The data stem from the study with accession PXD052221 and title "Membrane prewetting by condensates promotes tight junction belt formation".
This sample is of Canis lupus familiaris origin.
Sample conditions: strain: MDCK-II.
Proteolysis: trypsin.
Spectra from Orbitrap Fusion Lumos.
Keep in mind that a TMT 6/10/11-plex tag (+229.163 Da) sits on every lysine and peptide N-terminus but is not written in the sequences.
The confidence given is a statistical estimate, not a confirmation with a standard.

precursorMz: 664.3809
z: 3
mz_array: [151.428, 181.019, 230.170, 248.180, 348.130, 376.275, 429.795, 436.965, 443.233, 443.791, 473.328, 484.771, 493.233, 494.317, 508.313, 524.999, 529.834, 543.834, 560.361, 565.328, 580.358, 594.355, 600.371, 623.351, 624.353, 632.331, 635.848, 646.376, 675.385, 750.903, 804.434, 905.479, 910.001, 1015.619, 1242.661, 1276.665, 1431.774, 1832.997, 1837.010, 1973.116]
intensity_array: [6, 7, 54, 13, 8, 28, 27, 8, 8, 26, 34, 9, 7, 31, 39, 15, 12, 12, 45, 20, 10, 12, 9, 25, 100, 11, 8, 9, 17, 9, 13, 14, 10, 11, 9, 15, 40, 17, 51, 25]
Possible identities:
1) EKGLEATEDSPK	99%
Modifications: only the fixed ones; Formula: C78[13C]12H150N17[15N]3O29; Mass error: +0.9 ppm; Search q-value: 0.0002; Measured neutral mass: 1990.121 Da
What each peak is: 376.275 is y1 | 473.328 is y2 | 560.361 is y3 | 675.385 is y4 | 804.434 is y5 | 905.479 is y6 | 443.791 is b4 2+ | 1015.619 is b5 | 508.313 is b5 2+ | 543.834 is b6 2+ | 594.355 is b7 2+ | 1431.774 is b9 | 750.903 is b10-H2O 2+ | 230.170 is cleaved tag